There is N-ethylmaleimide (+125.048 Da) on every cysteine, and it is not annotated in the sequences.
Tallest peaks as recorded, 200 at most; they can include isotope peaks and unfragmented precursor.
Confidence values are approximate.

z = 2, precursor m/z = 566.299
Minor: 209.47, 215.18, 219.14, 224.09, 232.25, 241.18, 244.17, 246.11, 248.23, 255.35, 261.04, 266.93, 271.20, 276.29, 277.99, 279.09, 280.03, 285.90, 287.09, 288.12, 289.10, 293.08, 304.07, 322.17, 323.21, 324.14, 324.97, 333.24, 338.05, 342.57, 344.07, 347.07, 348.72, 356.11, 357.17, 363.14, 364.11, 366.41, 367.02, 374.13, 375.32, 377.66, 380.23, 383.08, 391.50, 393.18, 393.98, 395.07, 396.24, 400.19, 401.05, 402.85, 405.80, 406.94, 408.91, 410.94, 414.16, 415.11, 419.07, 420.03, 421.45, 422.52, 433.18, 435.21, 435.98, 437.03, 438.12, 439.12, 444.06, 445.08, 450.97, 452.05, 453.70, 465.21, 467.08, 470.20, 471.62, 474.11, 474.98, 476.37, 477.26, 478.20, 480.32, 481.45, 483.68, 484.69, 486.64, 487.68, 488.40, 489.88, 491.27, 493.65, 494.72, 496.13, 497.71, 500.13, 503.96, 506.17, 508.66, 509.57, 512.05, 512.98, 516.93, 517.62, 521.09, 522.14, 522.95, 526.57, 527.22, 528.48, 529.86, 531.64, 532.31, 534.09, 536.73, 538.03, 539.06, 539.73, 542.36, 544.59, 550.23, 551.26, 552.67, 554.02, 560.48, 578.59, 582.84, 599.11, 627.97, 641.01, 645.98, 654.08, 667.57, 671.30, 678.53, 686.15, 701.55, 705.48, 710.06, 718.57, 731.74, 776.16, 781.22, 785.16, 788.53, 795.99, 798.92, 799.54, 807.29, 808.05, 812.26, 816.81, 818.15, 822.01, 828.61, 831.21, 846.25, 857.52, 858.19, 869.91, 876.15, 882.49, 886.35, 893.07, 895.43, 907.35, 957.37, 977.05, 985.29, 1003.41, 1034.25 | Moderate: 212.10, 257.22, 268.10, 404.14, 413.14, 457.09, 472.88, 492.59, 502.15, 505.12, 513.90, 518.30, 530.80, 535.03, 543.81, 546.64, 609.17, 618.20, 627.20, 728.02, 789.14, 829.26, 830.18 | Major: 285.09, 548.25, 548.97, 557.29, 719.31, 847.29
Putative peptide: FHQTITATGR
Match probability: 99%
Modifications: none
Monoisotopic mass: 1130.5833 Da
Backbone bonds with an ion: 7 of 9
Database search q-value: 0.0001
Observed mass: 1130.583 Da
Stretches of unproven order: A7-G9
Assigned peaks: 847.29 y8, 557.29 p-H2O++, 285.09 b2, 719.31 y7, 505.12 y5, 492.59 y9++, 413.14 b3, 627.20 b5, 618.20 y6, 829.26 y8-H2O, 404.14 y4, 609.17 b5-H2O, 395.07 b3-H2O, 496.13 b4-H2O, 957.37 b9, 414.16 b3 iso1, 506.17 y5 iso1

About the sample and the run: Proteins were cut into peptides with trypsin. Instrument and fragmentation method: Orbitrap Fusion Lumos, CID. The fragment scans are low resolution (about ±0.5 m/z).